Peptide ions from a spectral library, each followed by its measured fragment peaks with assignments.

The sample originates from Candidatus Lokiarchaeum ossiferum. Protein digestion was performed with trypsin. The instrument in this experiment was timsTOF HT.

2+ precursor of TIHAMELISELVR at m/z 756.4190
(201.115 6)
(209.097 4)
(209.106 5)
(323.132 7)
(324.190 5)
(340.136 4)
(340.144 12) = internal HAM
(352.203 9) = b3
(353.195 4)
(353.200 5)
(353.215 7)
(354.131 4)
(387.268 4) = y3
(387.276 5)
(423.131 9)
(423.223 6)
(423.229 18) = b4
(431.192 5)
(451.167 8)
(481.289 6)
(516.309 10) = y4
(554.276 6) = b5
(566.320 5)
(575.953 4)
(581.323 7)
(584.261 8)
(600.307 12)
(603.349 10) = y5
(608.305 11)
(619.823 7) = b11 2+
(630.937 8)
(640.350 13) = y11-H2O 2+
(649.349 100) = y11 2+
(649.374 8)
(650.868 5)
(667.848 5)
(683.317 23) = b6
(691.155 13)
(695.353 5)
(696.364 8)
(700.300 9)
(701.292 4)
(705.885 13) = y12 2+
(716.417 5)
(716.429 8) = y6
(716.451 8)
(730.402 8)
(733.369 5)
(734.903 10)
(739.331 4)
(739.363 9)
(747.408 5) = prec-H2O 2+
(747.416 5)
(747.912 7) = prec-NH3 2+
(749.419 5)
(764.376 4)
(768.402 7) = a7
(769.426 7)
(771.119 8)
(773.409 7)
(784.648 5)
(785.612 5)
(788.422 5)
(796.401 22) = b7
(798.422 4)
(816.299 6)
(829.500 8)
(829.514 16) = y7
(829.527 6)
(831.531 4)
(857.893 7)
(897.435 9)
(910.497 5)
(915.439 4)
(936.912 5)
(953.828 6)
(958.376 5)
(959.536 5)
(959.557 11)
(960.170 4)
(1020.586 5)
(1024.484 4)
(1062.898 8)
(1089.597 13) = y9
(1089.623 17)
(1090.587 4)
(1160.578 5)
(1160.604 14)
(1160.633 40) = y10
(1161.543 5)
(1161.616 14)
(1161.652 10)
(1162.643 13)
(1215.149 9)
(1238.660 7) = b11
(1273.665 8)
(1277.301 7)
(1297.684 19) = y11
(1298.646 4)
(1365.786 5)
Estimated probability: 99%

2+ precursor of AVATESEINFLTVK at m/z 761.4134
(285.123 17)
(290.111 16)
(294.178 12)
(301.177 17)
(347.236 12)
(350.162 13)
(411.164 20)
(429.198 15)
(430.234 16)
(442.180 15)
(447.175 12) = internal TESE
(454.230 24) = b5-H2O
(458.249 15)
(470.249 15)
(472.244 13) = b5
(497.240 17)
(500.192 17)
(500.204 19)
(500.219 22)
(518.206 27)
(533.197 14)
(538.210 14)
(547.221 15)
(550.205 15)
(580.279 14)
(581.828 14)
(598.344 14)
(607.377 49) = y5
(608.393 15)
(614.331 17)
(615.317 16)
(624.315 17)
(631.343 22)
(632.839 17)
(637.264 19)
(639.272 12)
(648.330 21)
(658.352 12)
(662.329 12)
(666.760 18)
(667.344 16)
(667.356 21) = y12-H2O 2+
(670.305 15) = b7-H2O
(671.343 14)
(671.785 18)
(672.895 12)
(676.864 14)
(686.377 12)
(687.797 16)
(689.394 13)
(690.341 25)
(703.320 14)
(721.427 50) = y6
(721.857 12)
(723.421 12)
(726.390 13)
(730.373 38)
(730.858 16)
(731.398 13)
(739.885 19)
(740.370 22)
(741.656 22)
(744.413 20)
(744.905 12)
(748.370 19)
(752.416 12) = prec-H2O 2+
(752.900 14) = prec-NH3 2+
(752.919 26)
(780.410 18)
(781.360 12)
(817.383 12)
(830.892 17)
(834.495 11)
(834.513 50) = y7
(852.443 13)
(852.451 12)
(877.941 15)
(941.453 14)
(946.958 15)
(963.537 43)
(992.554 16)
(996.482 15)
(1014.490 12)
(1050.562 31)
(1050.587 80) = y9
(1051.583 100) = y9 13C
(1055.356 15)
(1055.394 18)
(1079.529 12)
(1084.532 16)
(1178.602 21)
(1179.534 16)
(1179.628 56) = y10
(1180.480 12)
(1180.617 29)
(1191.597 13)
(1262.670 16) = y11-H2O
(1280.675 60) = y11
(1296.471 12)
(1351.713 59) = y12
Estimated probability: 99%